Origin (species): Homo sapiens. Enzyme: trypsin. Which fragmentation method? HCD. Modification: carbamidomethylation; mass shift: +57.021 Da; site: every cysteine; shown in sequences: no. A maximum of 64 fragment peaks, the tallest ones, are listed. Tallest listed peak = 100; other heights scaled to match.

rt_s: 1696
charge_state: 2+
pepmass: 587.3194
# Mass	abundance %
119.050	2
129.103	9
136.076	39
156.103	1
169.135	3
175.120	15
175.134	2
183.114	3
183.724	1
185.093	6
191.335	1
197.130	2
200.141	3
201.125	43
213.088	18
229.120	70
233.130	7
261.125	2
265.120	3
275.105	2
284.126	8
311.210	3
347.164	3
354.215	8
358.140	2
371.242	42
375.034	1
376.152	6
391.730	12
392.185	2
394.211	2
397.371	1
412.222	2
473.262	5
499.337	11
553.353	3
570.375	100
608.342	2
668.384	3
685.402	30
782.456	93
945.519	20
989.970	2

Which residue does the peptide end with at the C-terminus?
That is arginine (R).

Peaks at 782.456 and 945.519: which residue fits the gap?
The peaks are 163.063 apart, matching tyrosine (Y) with residue mass 163.063.

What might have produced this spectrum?
1. VQ(+0.98)YPDAKPVR (99%)

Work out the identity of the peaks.
y5 = 570.38; y7 = 782.46; b2 = 229.12; a2 = 201.13; y3 = 371.24; immonium Y = 136.08; y6 = 685.40; y8 = 945.52; internal PD = 213.09; y1 = 175.12; y7(2+) = 391.73; y4 = 499.34; internal PDA = 284.13; y3-NH3 = 354.22; internal YP-CO = 233.13; internal YPD = 376.15; internal PD-CO = 185.09; y8(2+) = 473.26; y5-NH3 = 553.35; internal PV-CO = 169.14; internal AK = 200.14; internal YP = 261.13; b3 = 392.19; internal PV = 197.13; internal PDAK = 412.22; internal PDAKPV = 608.34